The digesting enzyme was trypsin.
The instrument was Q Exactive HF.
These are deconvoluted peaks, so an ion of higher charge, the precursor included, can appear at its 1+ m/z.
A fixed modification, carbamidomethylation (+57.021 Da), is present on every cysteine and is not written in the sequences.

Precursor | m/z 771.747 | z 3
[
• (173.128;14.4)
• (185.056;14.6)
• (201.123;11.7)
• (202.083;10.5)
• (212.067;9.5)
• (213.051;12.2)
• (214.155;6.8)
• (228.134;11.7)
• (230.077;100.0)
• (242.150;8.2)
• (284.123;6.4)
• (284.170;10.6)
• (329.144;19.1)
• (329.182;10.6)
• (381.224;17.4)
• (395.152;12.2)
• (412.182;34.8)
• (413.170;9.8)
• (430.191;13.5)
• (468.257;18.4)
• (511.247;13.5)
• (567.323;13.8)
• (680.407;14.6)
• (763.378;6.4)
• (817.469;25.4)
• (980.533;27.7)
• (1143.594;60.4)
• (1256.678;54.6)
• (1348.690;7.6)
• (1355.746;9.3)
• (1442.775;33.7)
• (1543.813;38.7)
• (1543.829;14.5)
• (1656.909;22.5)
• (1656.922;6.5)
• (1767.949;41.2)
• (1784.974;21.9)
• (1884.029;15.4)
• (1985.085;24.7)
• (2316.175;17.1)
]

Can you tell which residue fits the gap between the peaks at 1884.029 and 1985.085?
That is a gap of 101.056, so it matches threonine (T) (residue mass 101.048).

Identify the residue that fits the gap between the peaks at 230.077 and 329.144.
The gap is 99.067, which matches valine (V), residue mass 99.068.

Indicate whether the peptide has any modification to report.
None to report.

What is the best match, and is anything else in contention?
  DNVTVQLTSVIYYHIVSPHK [0.99]

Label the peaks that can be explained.
230.077	b2
1143.594	y9
1256.678	y10
1767.949	y15-NH3
412.182	b4-H2O
1442.775	y12
980.533	y8
817.469	y7
1985.085	y17
1656.909	y14
1784.974	y15
329.144	b3
468.257	y4
381.224	y3
1884.029	y16
680.407	y6
1543.829	y13
173.128	int VT-CO
567.323	y5
511.247	b5-H2O
430.191	b4
213.051	b2-NH3
228.134	int VQ
201.123	int VT
329.182	int TVQ
284.170	y2
202.083	a2
413.170	b4-NH3
212.067	b2-H2O
1355.746	y11
242.150	int QL
214.155	int QL-CO

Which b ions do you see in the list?
b2, b3 and b4.